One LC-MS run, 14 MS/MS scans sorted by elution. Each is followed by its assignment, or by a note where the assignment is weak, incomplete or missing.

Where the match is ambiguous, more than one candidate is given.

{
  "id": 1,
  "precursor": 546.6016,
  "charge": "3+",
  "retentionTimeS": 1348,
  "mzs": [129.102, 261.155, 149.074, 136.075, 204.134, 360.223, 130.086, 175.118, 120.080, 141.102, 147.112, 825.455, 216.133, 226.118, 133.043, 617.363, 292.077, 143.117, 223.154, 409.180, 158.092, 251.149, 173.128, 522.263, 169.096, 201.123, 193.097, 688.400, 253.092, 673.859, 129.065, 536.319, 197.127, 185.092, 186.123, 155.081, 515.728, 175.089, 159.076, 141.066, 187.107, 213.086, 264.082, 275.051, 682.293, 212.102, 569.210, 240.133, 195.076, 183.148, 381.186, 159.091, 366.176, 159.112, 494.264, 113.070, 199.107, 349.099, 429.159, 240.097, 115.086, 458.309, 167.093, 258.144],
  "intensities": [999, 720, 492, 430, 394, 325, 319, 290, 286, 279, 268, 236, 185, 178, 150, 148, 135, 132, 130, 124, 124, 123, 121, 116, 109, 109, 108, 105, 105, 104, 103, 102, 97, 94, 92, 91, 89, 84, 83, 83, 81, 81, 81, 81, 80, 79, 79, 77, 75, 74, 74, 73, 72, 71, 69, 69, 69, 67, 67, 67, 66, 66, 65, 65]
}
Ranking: unidentified

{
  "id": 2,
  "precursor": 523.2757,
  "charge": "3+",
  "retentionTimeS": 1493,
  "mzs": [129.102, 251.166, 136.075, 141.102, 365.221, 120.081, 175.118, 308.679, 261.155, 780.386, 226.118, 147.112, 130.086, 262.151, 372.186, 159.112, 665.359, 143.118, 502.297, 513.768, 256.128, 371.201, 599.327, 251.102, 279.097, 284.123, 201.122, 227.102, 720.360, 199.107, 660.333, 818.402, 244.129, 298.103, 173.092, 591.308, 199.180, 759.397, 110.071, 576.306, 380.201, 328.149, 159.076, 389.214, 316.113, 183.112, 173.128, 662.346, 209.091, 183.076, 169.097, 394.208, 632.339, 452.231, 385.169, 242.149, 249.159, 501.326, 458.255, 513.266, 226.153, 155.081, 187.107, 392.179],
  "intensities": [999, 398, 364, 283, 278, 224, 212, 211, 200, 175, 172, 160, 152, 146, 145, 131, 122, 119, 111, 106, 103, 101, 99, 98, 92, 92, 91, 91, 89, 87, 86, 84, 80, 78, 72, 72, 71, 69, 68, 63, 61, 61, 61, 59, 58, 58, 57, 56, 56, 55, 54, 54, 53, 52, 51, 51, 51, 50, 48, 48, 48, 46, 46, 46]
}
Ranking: no reliable match

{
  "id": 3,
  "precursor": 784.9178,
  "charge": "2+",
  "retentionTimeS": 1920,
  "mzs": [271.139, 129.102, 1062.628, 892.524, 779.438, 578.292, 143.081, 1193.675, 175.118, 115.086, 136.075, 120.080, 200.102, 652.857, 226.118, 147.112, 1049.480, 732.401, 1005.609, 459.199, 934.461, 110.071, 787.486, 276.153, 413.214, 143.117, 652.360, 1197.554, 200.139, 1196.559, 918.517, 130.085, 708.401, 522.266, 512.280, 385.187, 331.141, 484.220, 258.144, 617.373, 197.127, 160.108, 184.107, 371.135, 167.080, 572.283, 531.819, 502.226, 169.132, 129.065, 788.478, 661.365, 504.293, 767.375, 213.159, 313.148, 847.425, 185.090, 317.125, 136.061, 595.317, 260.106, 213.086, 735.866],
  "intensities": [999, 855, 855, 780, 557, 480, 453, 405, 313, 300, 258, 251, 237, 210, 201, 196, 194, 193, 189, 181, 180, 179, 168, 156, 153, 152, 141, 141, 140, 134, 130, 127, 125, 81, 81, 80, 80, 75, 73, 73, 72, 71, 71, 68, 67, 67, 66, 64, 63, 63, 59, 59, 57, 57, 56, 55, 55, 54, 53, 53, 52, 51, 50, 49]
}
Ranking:
1. AAQMGILALM[Carbamidomethyl]VHEK [speculative]
Explained peaks:
110.071 → H immonium
115.086 → a2+
129.102 → y1-H2O+
130.085 → y1-NH3+
143.081 → b2+
147.112 → y1+
258.144 → y2-H2O+
271.139 → b3+
276.153 → y2+
317.125 → QMG internal
331.141 → AQM internal
413.214 → y3+
459.199 → b5+
512.280 → y4+
572.283 → b6+

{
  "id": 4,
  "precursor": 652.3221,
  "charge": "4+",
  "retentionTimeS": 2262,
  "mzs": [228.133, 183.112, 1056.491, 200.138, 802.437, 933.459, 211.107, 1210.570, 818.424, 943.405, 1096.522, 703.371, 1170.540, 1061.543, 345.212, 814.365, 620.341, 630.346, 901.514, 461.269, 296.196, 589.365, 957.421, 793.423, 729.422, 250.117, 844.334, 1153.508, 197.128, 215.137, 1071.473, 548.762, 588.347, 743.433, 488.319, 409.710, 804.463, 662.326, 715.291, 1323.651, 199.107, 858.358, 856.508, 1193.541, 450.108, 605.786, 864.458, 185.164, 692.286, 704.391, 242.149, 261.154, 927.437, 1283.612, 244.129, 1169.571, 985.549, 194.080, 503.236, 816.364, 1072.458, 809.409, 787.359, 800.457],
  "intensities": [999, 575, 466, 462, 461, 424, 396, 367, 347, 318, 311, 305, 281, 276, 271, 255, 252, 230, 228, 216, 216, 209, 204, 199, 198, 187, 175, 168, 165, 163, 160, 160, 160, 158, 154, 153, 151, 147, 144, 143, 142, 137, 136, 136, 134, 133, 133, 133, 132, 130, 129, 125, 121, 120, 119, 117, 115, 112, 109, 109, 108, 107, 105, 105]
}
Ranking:
1. LNLEDNDRDVVINYN[Deamidated]NDKTNVK [fair]
2. LNLEDNDRDVVINYNN[Deamidated]DKTNVK [speculative]
Source protein: Uncharacterized protein (PHATRDRAFT_49286, B7GA37)
Protein positions: 191-212
Taxon: Phaeodactylum tricornutum
Explained peaks for the leading candidate:
197.128 → y5+++
200.138 → a2+
211.107 → b2-NH3+
228.133 → b2+
461.269 → y4+
548.762 → y9++
589.365 → y5+
605.786 → y10++
662.326 → y11++
704.391 → y6+
818.424 → y7+
933.459 → y8+
1096.522 → y9+
1193.541 → y10-NH3+
1210.570 → y10+
1283.612 → b11+
1323.651 → y11+

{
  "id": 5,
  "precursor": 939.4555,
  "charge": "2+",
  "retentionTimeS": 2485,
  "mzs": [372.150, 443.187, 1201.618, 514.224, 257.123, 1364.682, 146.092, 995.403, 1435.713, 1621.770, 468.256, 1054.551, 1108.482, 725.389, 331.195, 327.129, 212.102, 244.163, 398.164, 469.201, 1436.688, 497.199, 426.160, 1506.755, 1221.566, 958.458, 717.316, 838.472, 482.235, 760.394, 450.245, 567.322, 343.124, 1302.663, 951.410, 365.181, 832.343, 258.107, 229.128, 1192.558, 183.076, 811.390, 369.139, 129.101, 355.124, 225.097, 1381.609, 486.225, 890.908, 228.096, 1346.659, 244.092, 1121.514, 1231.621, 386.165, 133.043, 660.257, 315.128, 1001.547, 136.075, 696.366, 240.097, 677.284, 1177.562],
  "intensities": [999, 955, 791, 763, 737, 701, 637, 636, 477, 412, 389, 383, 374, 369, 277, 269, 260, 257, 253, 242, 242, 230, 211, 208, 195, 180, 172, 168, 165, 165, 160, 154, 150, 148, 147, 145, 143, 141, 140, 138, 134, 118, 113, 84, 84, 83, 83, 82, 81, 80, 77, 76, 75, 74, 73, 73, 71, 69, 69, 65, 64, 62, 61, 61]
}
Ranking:
1. [Carbamidomethyl]-AQDAAYFDTLGTVHSPK [tentative]
Explained peaks:
129.101 → y1-H2O+
136.075 → Y immonium
225.097 → HS internal
229.128 → a2+
240.097 → b2-NH3+
244.092 → QD internal
244.163 → y2+
257.123 → b2+
258.107 → DAA internal
315.128 → QDA internal
331.195 → y3+
355.124 → b3-NH3+
372.150 → b3+
386.165 → QDAA internal
426.160 → b4-NH3+
443.187 → b4+
450.245 → y4-H2O+
468.256 → y4+
486.225 → a5+
497.199 → b5-NH3+
514.224 → b5+
567.322 → y5+
660.257 → b6-NH3+
677.284 → b6+
725.389 → y7+
811.390 → y15++
838.472 → y8+
1054.551 → y10+
1201.618 → y11+
1346.659 → y12-H2O+
1364.682 → y12+
1435.713 → y13+
1506.755 → y14+
1621.770 → y15+

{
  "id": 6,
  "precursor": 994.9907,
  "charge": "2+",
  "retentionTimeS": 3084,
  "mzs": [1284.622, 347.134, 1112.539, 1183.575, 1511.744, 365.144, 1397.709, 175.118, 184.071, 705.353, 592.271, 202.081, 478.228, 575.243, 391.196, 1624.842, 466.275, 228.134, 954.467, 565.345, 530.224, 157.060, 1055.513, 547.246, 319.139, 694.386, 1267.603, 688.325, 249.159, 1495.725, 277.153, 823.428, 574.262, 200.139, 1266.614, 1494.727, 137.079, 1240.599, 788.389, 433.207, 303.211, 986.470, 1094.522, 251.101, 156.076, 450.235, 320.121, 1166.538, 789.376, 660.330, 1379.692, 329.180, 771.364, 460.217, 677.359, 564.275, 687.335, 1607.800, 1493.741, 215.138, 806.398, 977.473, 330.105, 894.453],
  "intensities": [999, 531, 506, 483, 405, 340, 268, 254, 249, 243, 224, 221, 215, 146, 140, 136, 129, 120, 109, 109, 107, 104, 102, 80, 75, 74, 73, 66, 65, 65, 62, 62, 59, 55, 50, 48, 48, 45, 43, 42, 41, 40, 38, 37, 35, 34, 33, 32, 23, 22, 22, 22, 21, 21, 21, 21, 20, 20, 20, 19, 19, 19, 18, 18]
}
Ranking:
1. [Carbamidomethyl]-GSYLNITAGTMEEVYKR [tentative]
Explained peaks:
175.118 → y1+
184.071 → b2-H2O+
200.139 → LN-CO internal
202.081 → b2+
215.138 → IT internal
228.134 → LN internal
249.159 → YL-CO internal
251.101 → SY internal
277.153 → YL internal
303.211 → y2+
329.180 → NIT internal
347.134 → b3-H2O+
365.144 → b3+
391.196 → YLN internal
450.235 → a4+
460.217 → b4-H2O+
466.275 → y3+
478.228 → b4+
564.275 → a5+
565.345 → y4+
574.262 → b5-H2O+
575.243 → b5-NH3+
592.271 → b5+
677.359 → y5-NH3+
688.325 → b6-NH3+
694.386 → y5+
705.353 → b6+
788.389 → b7-H2O+
789.376 → b7-NH3+
806.398 → b7+
823.428 → y6+
894.453 → y15++
954.467 → y7+
986.470 → parent-NH3++
1055.513 → y8+
1094.522 → y9-H2O+
1112.539 → y9+
1166.538 → b11+
1183.575 → y10+
1266.614 → y11-H2O+
1267.603 → y11-NH3+
1284.622 → y11+
1379.692 → y12-H2O+
1397.709 → y12+
1493.741 → y13-H2O+
1494.727 → y13-NH3+
1495.725 → y13-NH3+ isotope
1511.744 → y13+
1607.800 → y14-NH3+
1624.842 → y14+

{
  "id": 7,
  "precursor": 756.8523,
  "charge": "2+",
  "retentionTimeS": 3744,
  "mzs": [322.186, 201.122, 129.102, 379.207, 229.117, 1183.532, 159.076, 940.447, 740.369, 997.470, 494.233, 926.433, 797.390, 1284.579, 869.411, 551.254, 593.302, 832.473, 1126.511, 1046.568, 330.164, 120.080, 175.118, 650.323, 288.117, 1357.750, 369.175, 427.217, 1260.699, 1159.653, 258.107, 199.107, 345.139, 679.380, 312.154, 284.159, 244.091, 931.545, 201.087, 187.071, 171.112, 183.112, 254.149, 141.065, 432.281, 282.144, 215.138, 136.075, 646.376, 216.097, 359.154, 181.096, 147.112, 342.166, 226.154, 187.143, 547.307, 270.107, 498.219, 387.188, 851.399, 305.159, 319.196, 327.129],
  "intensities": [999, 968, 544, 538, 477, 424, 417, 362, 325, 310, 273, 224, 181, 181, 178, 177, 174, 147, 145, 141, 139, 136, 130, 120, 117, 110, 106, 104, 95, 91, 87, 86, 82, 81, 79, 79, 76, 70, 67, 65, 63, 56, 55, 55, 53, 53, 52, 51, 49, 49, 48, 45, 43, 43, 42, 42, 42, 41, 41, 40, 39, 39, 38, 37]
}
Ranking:
1. DLTGEAEFVGD[Carbamidomethyl]FR [speculative]
2. DLTGE[Carbamidomethyl]AEFVGDFR [speculative]
3. DLTGEAE[Carbamidomethyl]FVGDFR [speculative]
Explained peaks for the leading candidate:
120.080 → F immonium
141.065 → TG-H2O internal
159.076 → TG internal
175.118 → y1+
187.071 → GE internal
187.143 → LT-CO internal
201.087 → EA internal
201.122 → a2+
215.138 → LT internal
229.117 → b2+
258.107 → GEA internal
270.107 → TGE-H2O internal
288.117 → TGE internal
305.159 → y2-NH3+
312.154 → b3-H2O+
322.186 → y2+
330.164 → b3+
359.154 → TGEA internal
369.175 → b4-H2O+
387.188 → b4+
494.233 → y3+
498.219 → b5-H2O+
551.254 → y4+
650.323 → y5+
797.390 → y6+
926.433 → y7+
997.470 → y8+
1126.511 → y9+
1183.532 → y10+
1284.579 → y11+

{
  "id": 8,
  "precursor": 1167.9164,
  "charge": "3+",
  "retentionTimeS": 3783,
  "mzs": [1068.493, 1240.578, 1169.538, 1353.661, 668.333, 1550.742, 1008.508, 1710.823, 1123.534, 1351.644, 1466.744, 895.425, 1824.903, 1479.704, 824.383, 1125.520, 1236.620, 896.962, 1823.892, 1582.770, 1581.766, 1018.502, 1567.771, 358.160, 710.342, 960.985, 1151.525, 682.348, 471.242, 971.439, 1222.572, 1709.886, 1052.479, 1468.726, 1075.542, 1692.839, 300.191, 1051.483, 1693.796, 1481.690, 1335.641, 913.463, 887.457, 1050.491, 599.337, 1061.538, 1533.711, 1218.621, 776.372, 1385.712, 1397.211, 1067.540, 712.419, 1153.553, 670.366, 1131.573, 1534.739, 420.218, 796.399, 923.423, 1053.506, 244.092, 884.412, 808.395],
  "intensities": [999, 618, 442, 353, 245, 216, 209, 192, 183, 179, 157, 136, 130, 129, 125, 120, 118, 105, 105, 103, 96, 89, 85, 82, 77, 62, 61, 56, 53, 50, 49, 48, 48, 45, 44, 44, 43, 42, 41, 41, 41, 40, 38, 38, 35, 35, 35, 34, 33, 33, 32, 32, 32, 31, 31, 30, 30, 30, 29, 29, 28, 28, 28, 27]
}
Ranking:
1. TVVTDH[Carbamidomethyl]NAIDLDQAKIEDLLATPSTDTFSSAR [tentative]
2. TVVTD[Carbamidomethyl]HNAIDLDQAKIEDLLATPSTDTFSSAR [speculative]
Explained peaks for the leading candidate:
244.092 → DQ internal
300.191 → b3+
358.160 → IED internal
420.218 → y4+
471.242 → IEDL internal
668.333 → y6+
682.348 → a6+
710.342 → b6+
824.383 → b7+
884.412 → y8+
887.457 → b16-H2O++
895.425 → b8+
960.985 → b17++
971.439 → y9+
1008.508 → b9+
1018.502 → b18++
1050.491 → y10-H2O+
1067.540 → y20-NH3++
1068.493 → y10+
1123.534 → b10+
1131.573 → b20++
1151.525 → y11-H2O+
1169.538 → y11+
1222.572 → y12-H2O+
1236.620 → b11+
1240.578 → y12+
1335.641 → y13-H2O+
1351.644 → b12+
1353.661 → y13+
1466.744 → y14+
1479.704 → b13+
1533.711 → b14-NH3+
1550.742 → b14+
1581.766 → y15+
1582.770 → y15+ isotope
1693.796 → y16-NH3+
1710.823 → y16+
1823.892 → y17+
1824.903 → y17+ isotope

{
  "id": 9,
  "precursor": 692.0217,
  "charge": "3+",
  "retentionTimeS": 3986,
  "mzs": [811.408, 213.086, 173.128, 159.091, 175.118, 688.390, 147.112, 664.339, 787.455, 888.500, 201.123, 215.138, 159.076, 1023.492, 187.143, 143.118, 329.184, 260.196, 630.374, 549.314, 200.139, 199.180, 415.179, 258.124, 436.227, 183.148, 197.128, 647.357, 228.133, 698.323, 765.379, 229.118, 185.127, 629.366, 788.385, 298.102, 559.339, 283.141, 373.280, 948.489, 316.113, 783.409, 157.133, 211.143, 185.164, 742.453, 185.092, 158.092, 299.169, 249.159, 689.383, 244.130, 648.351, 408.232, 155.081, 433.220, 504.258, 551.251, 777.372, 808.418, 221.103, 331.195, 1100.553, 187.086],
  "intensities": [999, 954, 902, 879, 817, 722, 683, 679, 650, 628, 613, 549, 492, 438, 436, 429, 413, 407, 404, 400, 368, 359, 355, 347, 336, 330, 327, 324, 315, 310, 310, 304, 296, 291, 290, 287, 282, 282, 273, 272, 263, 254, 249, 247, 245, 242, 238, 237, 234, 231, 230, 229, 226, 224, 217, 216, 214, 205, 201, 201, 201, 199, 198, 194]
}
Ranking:
1. IANHIDFPDYTVEE[Carbamidomethyl]LLK [fair]
2. IANHIDFPDYTVE[Carbamidomethyl]ELLK [speculative]
Explained peaks for the leading candidate:
147.112 → y1+
157.133 → a2+
185.127 → b2+
187.143 → y3++
260.196 → y2+
299.169 → b3+
373.280 → y3+
408.232 → a4+
415.179 → VEE[Carbamidomethyl] internal
436.227 → b4+
549.314 → b5+
559.339 → y4+
664.339 → b6+
688.390 → y5+
783.409 → a7+
787.455 → y6+
811.408 → b7+
888.500 → y7+
1023.492 → b9+

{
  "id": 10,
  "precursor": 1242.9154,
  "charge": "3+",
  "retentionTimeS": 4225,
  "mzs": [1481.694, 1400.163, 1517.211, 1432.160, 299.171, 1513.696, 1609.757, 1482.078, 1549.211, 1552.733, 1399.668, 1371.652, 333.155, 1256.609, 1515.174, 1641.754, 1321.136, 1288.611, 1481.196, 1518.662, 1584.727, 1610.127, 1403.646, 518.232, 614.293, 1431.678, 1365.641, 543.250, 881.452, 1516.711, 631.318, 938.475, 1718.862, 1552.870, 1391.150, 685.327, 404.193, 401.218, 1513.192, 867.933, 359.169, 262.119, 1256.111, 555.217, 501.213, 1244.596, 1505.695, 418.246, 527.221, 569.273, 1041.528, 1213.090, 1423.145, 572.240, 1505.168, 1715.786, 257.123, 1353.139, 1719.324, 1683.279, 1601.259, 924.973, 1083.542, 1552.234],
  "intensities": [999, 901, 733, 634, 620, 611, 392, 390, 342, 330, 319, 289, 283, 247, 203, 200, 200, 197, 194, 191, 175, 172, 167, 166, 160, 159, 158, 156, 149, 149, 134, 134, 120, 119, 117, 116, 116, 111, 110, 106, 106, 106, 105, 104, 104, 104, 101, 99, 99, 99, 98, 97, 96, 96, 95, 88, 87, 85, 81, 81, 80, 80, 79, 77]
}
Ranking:
1. INAFNAAYGTESC[Carbamidomethyl]VM[Oxidation]SFIVNRPSNE[Carbamidomethyl]PGFYLER [speculative]
2. INAFNAAYGTESC[Carbamidomethyl]VM[Oxidation]SFIVNRPSNEPGFYLE[Carbamidomethyl]R [speculative]
Explained peaks for the leading candidate:
299.171 → b3+
543.250 → b5-NH3+
614.293 → b6-NH3+
631.318 → b6+
685.327 → b7-NH3+
867.933 → y14++
881.452 → y7+
1041.528 → y17++
1244.596 → y20++
1365.641 → y11+
1399.668 → y24-CH4SO++
1400.163 → y24-CH4SO++ isotope
1423.145 → y24-NH3++
1431.678 → y24++
1481.196 → y25-CH4SO++
1513.192 → y25++

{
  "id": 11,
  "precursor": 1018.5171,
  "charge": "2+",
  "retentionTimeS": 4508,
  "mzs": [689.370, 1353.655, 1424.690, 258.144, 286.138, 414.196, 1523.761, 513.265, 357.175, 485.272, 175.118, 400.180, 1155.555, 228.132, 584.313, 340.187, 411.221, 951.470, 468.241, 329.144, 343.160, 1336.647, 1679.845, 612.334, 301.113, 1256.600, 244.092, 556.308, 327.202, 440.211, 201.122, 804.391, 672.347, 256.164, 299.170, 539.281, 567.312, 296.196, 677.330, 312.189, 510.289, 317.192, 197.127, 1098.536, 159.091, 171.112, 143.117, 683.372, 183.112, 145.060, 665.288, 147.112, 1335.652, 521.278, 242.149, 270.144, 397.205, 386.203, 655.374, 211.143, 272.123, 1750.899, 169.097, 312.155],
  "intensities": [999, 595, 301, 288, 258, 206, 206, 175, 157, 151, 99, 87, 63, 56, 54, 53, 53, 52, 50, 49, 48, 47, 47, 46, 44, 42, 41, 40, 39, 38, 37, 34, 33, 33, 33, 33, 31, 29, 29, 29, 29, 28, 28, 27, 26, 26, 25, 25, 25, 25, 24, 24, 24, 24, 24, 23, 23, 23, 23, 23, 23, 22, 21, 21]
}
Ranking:
1. [Carbamidomethyl]-DLAGVVAPTGFFDPAGFAAR [fair]
2. D[Carbamidomethyl]LAGVVAPTGFFDPAGFAAR [speculative]
Explained peaks for the leading candidate:
143.117 → VA-CO internal
145.060 → a1+
169.097 → AP internal
171.112 → VA internal
175.118 → y1+
228.132 → AGV internal
242.149 → LAG internal
256.164 → GVV internal
258.144 → a2+
270.144 → APT internal
286.138 → b2+
317.192 → y3+
327.202 → AGVV internal
357.175 → b3+
386.203 → a4+
414.196 → b4+
485.272 → a5+
513.265 → b5+
521.278 → y5+
612.334 → b6+
655.374 → a7+
665.288 → PTGFFD internal
672.347 → y7-NH3+
677.330 → y13++
683.372 → b7+
689.370 → y7+
804.391 → y8+
951.470 → y9+
1098.536 → y10+
1155.555 → y11+
1256.600 → y12+
1335.652 → y13-H2O+
1353.655 → y13+
1424.690 → y14+
1523.761 → y15+
1679.845 → y17+
1750.899 → y18+

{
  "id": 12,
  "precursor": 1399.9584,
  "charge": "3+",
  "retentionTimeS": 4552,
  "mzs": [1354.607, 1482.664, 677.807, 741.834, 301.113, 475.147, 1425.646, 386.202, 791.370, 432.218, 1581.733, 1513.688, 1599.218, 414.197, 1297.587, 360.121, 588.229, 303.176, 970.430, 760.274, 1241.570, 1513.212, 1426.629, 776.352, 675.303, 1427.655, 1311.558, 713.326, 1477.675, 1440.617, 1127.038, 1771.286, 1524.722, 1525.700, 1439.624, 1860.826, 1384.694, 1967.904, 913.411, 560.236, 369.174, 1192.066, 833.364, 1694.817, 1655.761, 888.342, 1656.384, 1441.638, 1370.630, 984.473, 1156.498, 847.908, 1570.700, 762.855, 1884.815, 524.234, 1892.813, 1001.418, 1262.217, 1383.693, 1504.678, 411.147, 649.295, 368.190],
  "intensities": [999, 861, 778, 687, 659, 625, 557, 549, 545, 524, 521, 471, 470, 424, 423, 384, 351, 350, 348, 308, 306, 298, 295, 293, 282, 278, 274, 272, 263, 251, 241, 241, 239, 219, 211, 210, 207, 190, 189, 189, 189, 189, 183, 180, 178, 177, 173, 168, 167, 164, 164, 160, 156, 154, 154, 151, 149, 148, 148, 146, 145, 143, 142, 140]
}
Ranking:
1. AGGDLPM[Oxidation]DDIGDATNEEVEGLDC[Carbamidomethyl]LIVGAPTWH[Carbamidomethyl]TGADEQR [tentative]
2. AGGDLPM[Oxidation]DDIGDATNEEVEGLDC[Carbamidomethyl]LIVGAPTWHTGAD[Carbamidomethyl]EQR [speculative]
3. AGGDLP[Oxidation]MDDIGDATNEEVEGLDC[Carbamidomethyl]LIVGAPTWH[Carbamidomethyl]TGADEQR [speculative]
Explained peaks for the leading candidate:
301.113 → b4+
303.176 → y2+
360.121 → PM[Oxidation]D internal
386.202 → a5+
414.197 → b5+
432.218 → y3+
475.147 → PM[Oxidation]DD internal
588.229 → PM[Oxidation]DDI internal
675.303 → y6+
677.807 → y11++
713.326 → y12++
741.834 → y13++
776.352 → y7+
791.370 → y14++
847.908 → y15++
888.342 → b9+
970.430 → y8+
984.473 → y17++
1001.418 → b10+
1127.038 → y20++
1156.498 → y9+
1354.607 → y11+
1425.646 → y12+
1477.675 → y26++
1482.664 → y13+
1504.678 → y27-NH3++
1570.700 → y28++
1581.733 → y14+
1599.218 → y29++
1655.761 → y30++
1694.817 → y15+

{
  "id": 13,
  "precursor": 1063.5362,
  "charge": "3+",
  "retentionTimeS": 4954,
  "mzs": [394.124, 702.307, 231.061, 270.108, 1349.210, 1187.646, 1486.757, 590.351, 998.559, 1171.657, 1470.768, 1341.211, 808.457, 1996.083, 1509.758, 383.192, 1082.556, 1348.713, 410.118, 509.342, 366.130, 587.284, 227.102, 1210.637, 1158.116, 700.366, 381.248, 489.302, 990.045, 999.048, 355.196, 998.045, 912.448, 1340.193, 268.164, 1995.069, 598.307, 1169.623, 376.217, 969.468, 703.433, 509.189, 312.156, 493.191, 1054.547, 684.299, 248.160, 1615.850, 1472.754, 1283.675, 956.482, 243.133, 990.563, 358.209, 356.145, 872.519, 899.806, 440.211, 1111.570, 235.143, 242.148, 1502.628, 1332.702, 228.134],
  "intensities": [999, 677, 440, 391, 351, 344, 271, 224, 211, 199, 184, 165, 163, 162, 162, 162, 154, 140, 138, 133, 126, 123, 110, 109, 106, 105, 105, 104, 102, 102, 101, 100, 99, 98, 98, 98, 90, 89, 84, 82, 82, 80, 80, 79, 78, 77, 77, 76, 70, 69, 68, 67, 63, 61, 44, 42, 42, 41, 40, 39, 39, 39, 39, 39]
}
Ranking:
1. DDYVP[Oxidation]GDLGFDPLGLKPSDPEELITLQTK [speculative]
2. DDYVPGDLGFDPLGLKPSDP[Oxidation]EELITLQTK [speculative]
Explained peaks for the leading candidate:
231.061 → b2+
248.160 → y2+
268.164 → PLG internal
356.145 → PEE internal
358.209 → y3-H2O+
366.130 → a3+
376.217 → y3+
381.248 → PLGL internal
383.192 → DPLG internal
394.124 → b3+
489.302 → y4+
493.191 → b4+
509.342 → PLGLK internal
590.351 → y5+
703.433 → y6+
990.045 → y18++
1171.657 → y10+
1283.675 → y24-NH3++
1340.193 → y25-NH3++
1348.713 → y25++
1349.210 → y25++ isotope
1470.768 → y13+

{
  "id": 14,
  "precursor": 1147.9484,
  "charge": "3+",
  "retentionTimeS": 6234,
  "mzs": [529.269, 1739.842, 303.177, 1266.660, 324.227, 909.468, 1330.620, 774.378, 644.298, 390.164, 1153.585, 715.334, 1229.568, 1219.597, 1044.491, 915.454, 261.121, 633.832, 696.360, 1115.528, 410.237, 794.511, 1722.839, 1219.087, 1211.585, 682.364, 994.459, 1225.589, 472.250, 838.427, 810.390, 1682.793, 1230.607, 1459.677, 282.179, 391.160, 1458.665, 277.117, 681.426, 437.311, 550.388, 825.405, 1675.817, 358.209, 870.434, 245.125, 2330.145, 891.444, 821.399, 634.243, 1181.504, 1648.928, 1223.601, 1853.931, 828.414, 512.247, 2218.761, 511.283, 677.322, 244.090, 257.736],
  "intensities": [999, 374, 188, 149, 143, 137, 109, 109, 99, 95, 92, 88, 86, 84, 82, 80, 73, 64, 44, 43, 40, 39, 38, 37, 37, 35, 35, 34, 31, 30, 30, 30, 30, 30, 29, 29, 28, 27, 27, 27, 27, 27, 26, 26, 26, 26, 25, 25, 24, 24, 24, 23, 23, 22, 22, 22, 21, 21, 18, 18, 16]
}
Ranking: no reliable match

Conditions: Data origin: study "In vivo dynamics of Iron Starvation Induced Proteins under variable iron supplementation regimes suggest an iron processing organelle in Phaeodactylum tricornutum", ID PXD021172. Taxonomy: Phaeodactylum tricornutum. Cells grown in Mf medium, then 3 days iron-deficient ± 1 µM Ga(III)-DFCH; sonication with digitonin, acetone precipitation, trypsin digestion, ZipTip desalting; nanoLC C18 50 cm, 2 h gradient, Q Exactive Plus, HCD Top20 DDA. Sample conditions: material: cells. Protease for the digest: trypsin. Analysis was carried out on Q Exactive Plus.